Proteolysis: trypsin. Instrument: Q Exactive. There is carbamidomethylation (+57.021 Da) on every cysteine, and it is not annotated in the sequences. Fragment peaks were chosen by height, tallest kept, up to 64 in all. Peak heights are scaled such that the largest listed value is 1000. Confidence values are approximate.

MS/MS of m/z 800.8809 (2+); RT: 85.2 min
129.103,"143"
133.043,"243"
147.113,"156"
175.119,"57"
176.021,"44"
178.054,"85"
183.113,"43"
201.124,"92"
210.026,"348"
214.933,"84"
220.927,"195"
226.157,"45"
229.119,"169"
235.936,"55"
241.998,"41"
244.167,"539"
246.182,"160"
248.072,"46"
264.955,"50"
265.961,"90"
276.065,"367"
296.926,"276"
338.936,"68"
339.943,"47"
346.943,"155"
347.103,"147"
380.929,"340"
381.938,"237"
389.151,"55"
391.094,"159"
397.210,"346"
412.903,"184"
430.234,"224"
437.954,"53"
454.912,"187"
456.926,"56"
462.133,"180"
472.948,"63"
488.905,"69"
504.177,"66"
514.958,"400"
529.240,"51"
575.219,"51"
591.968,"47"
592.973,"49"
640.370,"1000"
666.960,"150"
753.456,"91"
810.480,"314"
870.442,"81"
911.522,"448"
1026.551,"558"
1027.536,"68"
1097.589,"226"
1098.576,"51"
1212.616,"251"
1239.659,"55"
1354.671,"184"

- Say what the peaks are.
  147.113 (y1 +K), 244.167 (y2 +P), 430.234 (y4 +GE), 640.370 (y6 +PL), 753.456 (y7 +L), 810.480 (y8 +G), 911.522 (y9 +T), 1026.551 (y10 +D), 1097.589 (y11 +A), 1212.616 (y12 +D), 229.119 (b2 +LD), 389.151 (b3 +C), 504.177 (b4 +D), 575.219 (b5 +A), 129.103 (y1-18), 226.157 (y2-18), 201.124 (a2), 248.072 (internal-DC-28), 276.065 (internal-DC), 347.103 (internal-CDA), 391.094 (internal-DCD), 397.210 (internal-PLGE), 462.133 (internal-DCDA), 133.043 (imm C(cam))

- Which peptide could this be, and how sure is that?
  1) LDCDADTGLPLGEPK (confidence 0.99)

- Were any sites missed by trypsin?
  Missed sites: 0.

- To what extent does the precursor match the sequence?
  Theoretical m/z = 800.8798, thus error = +1.4 ppm.

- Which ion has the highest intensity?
  What appears at m/z 640.370 is y6, namely the last 6 residues (PLGEPK), charge 1+.

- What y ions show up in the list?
  y1, y2, y4, y6, y7, y8, y9, y10, y11 and y12.